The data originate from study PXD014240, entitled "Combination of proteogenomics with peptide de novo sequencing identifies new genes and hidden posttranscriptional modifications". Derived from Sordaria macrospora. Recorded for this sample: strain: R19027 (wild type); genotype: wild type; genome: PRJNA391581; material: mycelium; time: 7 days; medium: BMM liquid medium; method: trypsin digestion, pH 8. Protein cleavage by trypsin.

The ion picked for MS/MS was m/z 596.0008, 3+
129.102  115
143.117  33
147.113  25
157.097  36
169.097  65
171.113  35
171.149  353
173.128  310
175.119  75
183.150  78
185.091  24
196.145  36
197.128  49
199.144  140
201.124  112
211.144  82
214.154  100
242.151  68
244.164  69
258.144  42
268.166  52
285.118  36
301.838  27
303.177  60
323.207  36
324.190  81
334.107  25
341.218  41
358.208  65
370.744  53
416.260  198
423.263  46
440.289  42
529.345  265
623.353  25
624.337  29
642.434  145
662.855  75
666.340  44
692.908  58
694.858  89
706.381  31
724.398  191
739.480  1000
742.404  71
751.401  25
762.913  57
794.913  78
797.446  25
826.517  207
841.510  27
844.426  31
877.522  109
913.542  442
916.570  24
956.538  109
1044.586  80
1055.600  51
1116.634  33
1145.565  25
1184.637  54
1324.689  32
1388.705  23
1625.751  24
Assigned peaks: 739.48 [y6], 913.54 [y8], 171.15 [internal VV-CO], 529.35 [y4], 826.52 [y7], 416.26 [y3], 724.40 [b8-H2O], 642.43 [y5], 199.14 [internal VV], 214.15 [a2], 211.14 [internal PL], 324.19 [b3-NH3], 1044.59 [y9], 183.15 [internal PL-CO], 175.12 [y1], 742.40 [b8], 242.15 [b2], 303.18 [y2], 1184.64 [y11-H2O], 423.26 [b4-NH3], 440.29 [b4], 341.22 [b3], 157.10 [internal SP-CO], 323.21 [b3-H2O], 624.34 [b7-NH3], 623.35 [b7-H2O], 185.09 [internal SP]
Candidate: QIVVSGGTMSSPLILQR
Confidence in the match: 0.99
Elemental formula: C77H136N22O24S
Theoretical neutral mass: 1784.9819 Da
Precursor mass error: -0.7 ppm
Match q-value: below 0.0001
Neutral mass: 1784.981 Da